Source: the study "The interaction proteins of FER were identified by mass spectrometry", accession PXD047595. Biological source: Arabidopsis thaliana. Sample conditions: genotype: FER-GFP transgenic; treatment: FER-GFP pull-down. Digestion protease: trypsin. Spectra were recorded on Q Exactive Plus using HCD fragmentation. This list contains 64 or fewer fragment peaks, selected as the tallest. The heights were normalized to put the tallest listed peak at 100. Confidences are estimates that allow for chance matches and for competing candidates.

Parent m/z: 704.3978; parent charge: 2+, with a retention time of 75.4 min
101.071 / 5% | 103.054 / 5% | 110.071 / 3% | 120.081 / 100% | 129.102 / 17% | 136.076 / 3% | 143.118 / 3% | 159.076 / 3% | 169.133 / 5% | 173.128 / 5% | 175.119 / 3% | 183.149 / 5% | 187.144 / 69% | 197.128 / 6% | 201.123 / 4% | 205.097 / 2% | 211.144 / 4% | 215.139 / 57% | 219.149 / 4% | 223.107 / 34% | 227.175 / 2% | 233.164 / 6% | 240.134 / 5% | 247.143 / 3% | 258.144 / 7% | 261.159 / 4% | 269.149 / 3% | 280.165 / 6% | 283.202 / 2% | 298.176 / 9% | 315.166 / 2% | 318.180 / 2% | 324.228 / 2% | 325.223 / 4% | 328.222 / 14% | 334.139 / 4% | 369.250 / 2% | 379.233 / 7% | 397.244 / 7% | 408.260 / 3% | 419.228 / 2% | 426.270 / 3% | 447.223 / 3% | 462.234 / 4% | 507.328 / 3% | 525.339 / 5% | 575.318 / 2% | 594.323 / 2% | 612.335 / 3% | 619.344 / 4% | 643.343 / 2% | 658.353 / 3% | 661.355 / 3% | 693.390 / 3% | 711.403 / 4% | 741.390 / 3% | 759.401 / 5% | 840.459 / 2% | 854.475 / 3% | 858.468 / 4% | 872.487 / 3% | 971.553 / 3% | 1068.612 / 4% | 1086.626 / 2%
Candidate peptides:
* TLLFGEKPVTVFG	confident
Chemical formula: C68H106N14O18
Monoisotopic mass: 1406.7810 Da
Error: +0.1 ppm
Intensity explained: 76%
Bonds covered: 6 of 12
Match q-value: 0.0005
Observed mass: 1406.781 Da
Interpreted peaks:
120.08: immonium F
173.13: int(VT-CO)
187.14: a2+
197.13: b2-H2O+
201.12: int(VT)
205.10: y2-H2O+
215.14: b2+
219.15: int(VF-CO)
223.11: y2+
227.18: int(LL)
233.16: int(LF-CO)
240.13: int(EK-H2O)
247.14: int(VF)
258.14: int(EK)
261.16: int(LF)
280.17: int(PVT-H2O)
298.18: int(PVT)
315.17: int(GEK)
318.18: int(LFG)
325.22: int(KPV)
328.22: b3+
334.14: int(FGE)
397.24: int(PVTV)
426.27: int(KPVT)
447.22: int(LFGE)
462.23: int(FGEK)
619.34: y6+
643.34: b6-H2O+
661.36: b6+
858.47: y8-H2O+
1068.61: b10-H2O+
1086.63: b10+